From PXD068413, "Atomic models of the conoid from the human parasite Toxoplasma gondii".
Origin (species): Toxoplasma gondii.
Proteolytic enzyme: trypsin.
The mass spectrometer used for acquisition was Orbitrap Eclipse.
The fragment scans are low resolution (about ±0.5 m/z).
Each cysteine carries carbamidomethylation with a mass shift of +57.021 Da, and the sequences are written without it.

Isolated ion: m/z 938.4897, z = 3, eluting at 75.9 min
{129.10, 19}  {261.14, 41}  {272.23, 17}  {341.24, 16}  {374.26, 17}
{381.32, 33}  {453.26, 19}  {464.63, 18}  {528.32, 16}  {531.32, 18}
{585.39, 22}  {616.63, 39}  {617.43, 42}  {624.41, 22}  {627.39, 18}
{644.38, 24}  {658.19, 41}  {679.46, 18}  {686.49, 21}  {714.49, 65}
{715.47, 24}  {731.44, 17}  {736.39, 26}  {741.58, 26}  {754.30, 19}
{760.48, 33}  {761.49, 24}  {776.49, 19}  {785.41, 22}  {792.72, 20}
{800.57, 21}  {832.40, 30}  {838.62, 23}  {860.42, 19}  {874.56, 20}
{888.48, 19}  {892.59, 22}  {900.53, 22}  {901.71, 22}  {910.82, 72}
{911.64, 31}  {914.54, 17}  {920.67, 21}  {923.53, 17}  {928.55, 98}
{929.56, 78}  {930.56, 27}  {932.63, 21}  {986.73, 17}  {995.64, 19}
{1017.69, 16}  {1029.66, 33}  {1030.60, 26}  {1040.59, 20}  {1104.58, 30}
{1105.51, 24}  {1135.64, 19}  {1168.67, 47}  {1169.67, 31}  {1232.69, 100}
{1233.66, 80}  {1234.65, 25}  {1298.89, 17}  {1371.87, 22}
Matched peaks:
624.41 b6
741.58 y16++
760.48 y8
901.71 y20-H2O++
910.82 y20++
928.55 y10
932.63 precursor-H2O+++
1029.66 y11
1030.60 y11 isotope
1104.58 b24++
1371.87 y29++
Sequence: ALLLNVNAANPPSGNPAGLTPAPGSGEASR
Reliability: uncertain
Measured neutral mass: 2812.447 Da